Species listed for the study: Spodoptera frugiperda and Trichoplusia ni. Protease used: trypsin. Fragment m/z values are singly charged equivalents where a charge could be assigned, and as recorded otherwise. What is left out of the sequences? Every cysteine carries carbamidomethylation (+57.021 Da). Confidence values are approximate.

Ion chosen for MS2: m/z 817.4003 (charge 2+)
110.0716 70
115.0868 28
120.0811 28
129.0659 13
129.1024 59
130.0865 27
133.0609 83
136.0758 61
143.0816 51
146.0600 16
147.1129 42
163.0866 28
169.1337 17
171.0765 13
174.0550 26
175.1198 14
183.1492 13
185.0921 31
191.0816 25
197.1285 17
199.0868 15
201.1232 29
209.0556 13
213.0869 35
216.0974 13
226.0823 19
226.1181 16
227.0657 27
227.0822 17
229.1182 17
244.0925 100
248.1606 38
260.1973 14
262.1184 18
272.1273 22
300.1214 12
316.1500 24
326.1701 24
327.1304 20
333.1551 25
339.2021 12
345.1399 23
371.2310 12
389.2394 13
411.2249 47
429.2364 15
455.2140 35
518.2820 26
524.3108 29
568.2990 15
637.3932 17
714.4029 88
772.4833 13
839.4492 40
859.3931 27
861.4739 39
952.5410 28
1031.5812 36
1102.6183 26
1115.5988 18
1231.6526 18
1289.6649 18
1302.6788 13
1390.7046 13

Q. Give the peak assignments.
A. y1 at 147.1129, y2 at 248.1606, y3 at 411.2249, y4 at 524.3108, y5 at 637.3932, y7 at 839.4492, y8 at 952.5410, y9 at 1115.5988, y11 at 1289.6649, y12 at 1390.7046, b2 at 244.0925, b3 at 345.1399, y1-18 at 129.1024, y1-17 at 130.0865, b2-18 at 226.0823, b2-17 at 227.0657, b3-18 at 327.1304, a2 at 216.0974, internal-LSD at 316.1500, internal-LSDI at 429.2364, immonium Y at 136.0758

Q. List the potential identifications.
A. DQTSSYLSDILYTK
Probability correct: 99%

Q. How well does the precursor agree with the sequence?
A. Calculated m/z 817.4014 implies an error of -1.4 ppm.

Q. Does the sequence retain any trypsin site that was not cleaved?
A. Zero missed sites.

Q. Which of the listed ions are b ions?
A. b2 and b3.

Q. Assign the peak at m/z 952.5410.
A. You are looking at y8 at m/z 952.5410, which corresponds to the last 8 residues (LSDILYTK), charge 1+.